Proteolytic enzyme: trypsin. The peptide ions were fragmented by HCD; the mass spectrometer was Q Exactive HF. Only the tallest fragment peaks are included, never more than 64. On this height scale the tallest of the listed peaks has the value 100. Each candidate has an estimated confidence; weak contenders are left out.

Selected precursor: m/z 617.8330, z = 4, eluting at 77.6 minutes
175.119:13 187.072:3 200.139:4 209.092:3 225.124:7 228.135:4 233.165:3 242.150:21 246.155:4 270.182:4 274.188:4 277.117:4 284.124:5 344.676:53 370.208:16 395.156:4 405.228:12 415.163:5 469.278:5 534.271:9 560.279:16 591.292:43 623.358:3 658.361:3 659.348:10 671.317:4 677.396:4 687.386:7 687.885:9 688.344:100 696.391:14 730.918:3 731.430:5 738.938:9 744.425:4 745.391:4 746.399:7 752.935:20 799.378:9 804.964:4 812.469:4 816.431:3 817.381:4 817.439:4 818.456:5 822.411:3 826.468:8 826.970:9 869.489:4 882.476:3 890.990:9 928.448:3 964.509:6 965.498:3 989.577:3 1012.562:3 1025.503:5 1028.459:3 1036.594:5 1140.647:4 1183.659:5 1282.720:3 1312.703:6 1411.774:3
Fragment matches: {"175.119": "y1", "187.072": "internal-GE", "200.139": "internal-QV-CO", "225.124": "b2-NH3", "228.135": "internal-QV", "242.150": "b2", "274.188": "y2", "277.117": "internal-FE", "284.124": "internal-EPG", "344.676": "y6++", "370.208": "b3", "405.228": "y3", "415.163": "internal-PGEM", "469.278": "b4", "534.271": "y4", "591.292": "y5", "623.358": "internal-PRPK(+43.01)T", "671.317": "y6-NH3", "687.386": "b12-H2O++", "687.885": "b12-NH3++", "688.344": "y6", "696.391": "b12++", "744.425": "b13-NH3++", "752.935": "b13++", "799.378": "y7-H2O", "817.381": "y7", "826.468": "b14++", "826.970": "b14++ isotope", "882.476": "b15-NH3++", "890.990": "b15++"}
Best hit: LQQVGDKPRPK(+43.01)TLFEPGEMVR (tentative, 50%); else LQQVGDK(+43.01)PRPKTLFEPGEMVR (speculative, 35%); else another sequence or form (speculative, 15%)